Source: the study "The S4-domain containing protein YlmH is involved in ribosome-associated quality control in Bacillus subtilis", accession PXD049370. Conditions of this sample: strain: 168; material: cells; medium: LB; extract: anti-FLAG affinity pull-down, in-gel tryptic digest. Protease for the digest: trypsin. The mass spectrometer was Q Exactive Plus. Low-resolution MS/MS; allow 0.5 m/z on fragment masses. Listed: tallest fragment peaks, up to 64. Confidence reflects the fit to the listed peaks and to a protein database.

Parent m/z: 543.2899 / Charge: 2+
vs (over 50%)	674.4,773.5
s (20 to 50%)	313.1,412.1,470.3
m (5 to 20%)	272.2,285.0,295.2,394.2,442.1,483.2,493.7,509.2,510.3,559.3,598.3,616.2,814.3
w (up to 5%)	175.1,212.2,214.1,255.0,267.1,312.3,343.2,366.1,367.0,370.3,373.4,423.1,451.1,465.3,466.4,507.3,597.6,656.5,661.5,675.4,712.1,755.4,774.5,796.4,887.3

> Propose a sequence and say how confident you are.
(+42.01)-GGGVVFGPTPR, fairly confident, 90%

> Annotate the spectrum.
y1	175.1
b3	214.1
y2	272.2
b4-H2O	295.2
b4	313.1
b5-H2O	394.2
b5	412.1
y9++	465.3
y4	470.3
y10++	493.7
y5-H2O	509.2
b6	559.3
b7-H2O	598.3
b7	616.2
y6-H2O	656.5
y6	674.4
y6 13C	675.4
y7-H2O	755.4
y7	773.5
y7 13C	774.5
b9-H2O	796.4
b9	814.3